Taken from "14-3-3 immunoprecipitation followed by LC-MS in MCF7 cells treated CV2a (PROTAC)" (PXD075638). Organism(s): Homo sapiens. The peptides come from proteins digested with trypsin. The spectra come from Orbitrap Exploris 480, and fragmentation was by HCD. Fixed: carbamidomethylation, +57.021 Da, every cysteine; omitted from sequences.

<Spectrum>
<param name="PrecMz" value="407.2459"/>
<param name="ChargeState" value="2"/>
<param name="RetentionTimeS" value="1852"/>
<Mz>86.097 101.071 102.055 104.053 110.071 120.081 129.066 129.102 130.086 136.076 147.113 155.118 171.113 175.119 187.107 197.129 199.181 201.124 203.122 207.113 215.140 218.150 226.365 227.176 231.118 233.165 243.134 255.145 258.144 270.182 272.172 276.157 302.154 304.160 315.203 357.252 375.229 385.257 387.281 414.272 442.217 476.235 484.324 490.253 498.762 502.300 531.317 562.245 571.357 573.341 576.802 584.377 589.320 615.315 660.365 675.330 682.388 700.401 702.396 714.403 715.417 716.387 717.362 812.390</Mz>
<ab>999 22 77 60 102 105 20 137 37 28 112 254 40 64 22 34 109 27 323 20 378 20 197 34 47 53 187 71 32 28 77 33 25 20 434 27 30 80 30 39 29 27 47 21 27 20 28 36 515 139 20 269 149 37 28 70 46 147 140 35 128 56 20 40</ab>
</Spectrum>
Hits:
* LESVLPR, probability 99%
Modified residues: none | Monoisotopic mass: 812.4756 Da | Precursor mass error: +2.0 ppm | Cleavages seen: 6 of 6 | Precursor neutral mass: 812.477 Da | Order not fixed by the main ion series: none
Peak assignments:
| m/z | ion |
|---|---|
| 175.119 | y1 |
| 272.172 | y2 |
| 385.257 | y3 |
| 484.324 | y4 |
| 571.357 | y5 |
| 700.401 | y6 |
| 243.134 | b2 |
| 255.145 | y2-NH3 |
| 682.388 | y6-H2O |
| 215.140 | a2 |
| 187.107 | SV internal |
| 86.097 | imm L/I |
| 102.055 | imm E |